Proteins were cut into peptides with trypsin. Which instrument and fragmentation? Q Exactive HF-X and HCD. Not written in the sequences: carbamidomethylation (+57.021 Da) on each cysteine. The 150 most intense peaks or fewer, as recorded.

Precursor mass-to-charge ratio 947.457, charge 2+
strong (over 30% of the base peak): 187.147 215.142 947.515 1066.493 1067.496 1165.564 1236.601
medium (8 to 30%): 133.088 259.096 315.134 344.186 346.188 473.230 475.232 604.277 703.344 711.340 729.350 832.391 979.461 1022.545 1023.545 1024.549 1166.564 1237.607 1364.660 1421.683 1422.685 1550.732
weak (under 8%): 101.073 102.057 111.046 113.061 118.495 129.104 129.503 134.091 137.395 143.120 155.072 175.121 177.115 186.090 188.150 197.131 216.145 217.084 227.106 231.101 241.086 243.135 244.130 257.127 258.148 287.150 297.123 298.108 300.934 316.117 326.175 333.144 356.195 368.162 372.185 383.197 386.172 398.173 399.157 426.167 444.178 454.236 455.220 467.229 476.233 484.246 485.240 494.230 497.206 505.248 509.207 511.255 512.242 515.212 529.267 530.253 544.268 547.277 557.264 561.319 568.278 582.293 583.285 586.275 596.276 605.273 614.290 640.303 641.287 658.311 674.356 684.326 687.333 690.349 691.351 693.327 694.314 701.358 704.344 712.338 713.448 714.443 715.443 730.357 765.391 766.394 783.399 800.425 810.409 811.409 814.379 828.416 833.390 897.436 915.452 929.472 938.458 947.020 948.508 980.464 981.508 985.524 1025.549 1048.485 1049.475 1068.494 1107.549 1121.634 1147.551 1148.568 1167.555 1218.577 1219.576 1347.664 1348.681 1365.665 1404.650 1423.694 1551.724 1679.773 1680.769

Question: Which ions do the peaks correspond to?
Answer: 101.073 = imm Q, 102.057 = imm E, 175.121 = y1, 186.090 = GQ internal, 187.147 = a2, 188.150 = a2 iso1, 197.131 = b2-H2O, 215.142 = b2, 216.145 = b2 iso1, 231.101 = EE-CO internal, 241.086 = EE-H2O internal, 243.135 = LE internal, 257.127 = GQA internal, 258.148 = AVS internal, 259.096 = EE internal, 297.123 = EGQ-H2O internal, 298.108 = EEG-H2O internal, 315.134 = EGQ internal, 316.117 = EEG internal, 326.175 = b3-H2O, 344.186 = b3, 346.188 = y3, 356.195 = GQAV internal, 386.172 = EGQA internal, 444.178 = EEGQ internal, 455.220 = b4-H2O, 473.230 = b4, 475.232 = y4, 476.233 = y4 iso1, 512.242 = b5-H2O, 530.253 = b5, 583.285 = y10++, 604.277 = y5, 640.303 = b6-H2O, 641.287 = b6-NH3, 658.311 = b6, 701.358 = a7, 703.344 = y6, 704.344 = y6 iso1, 711.340 = y13++, 729.350 = b7, 730.357 = b7 iso1, 800.425 = a8, 810.409 = b8-H2O, 811.409 = b8-H2O iso1, 814.379 = y7-H2O, 828.416 = b8, 832.391 = y7, 833.390 = y7 iso1, 897.436 = b9-H2O, 915.452 = b9, 938.458 = precursor-H2O++, 979.461 = y8, 980.464 = y8 iso1, 1048.485 = y9-H2O, 1049.475 = y9-NH3, 1066.493 = y9, 1067.496 = y9 iso1, 1068.494 = y9 iso2, 1147.551 = y10-H2O, 1165.564 = y10, 1166.564 = y10 iso1, 1219.576 = y11-NH3, 1236.601 = y11, 1237.607 = y11 iso1, 1364.660 = y12, 1365.665 = y12 iso1, 1404.650 = y13-NH3, 1421.683 = y13, 1422.685 = y13 iso1, 1423.694 = y13 iso2, 1550.732 = y14, 1551.724 = y14 iso1, 1679.773 = y15, 1680.769 = y15 iso1

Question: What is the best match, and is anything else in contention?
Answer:
#1 TLEEGQAVSFEVEEGNR, probability 99%

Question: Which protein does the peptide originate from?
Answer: Cold-shock protein (CKN69_00580, A0A2R8A1N4, Carnobacterium divergens), residues 40 to 56.

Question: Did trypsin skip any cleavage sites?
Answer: None were missed.

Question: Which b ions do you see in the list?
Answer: b2, b3, b4, b5, b6, b7, b8 and b9.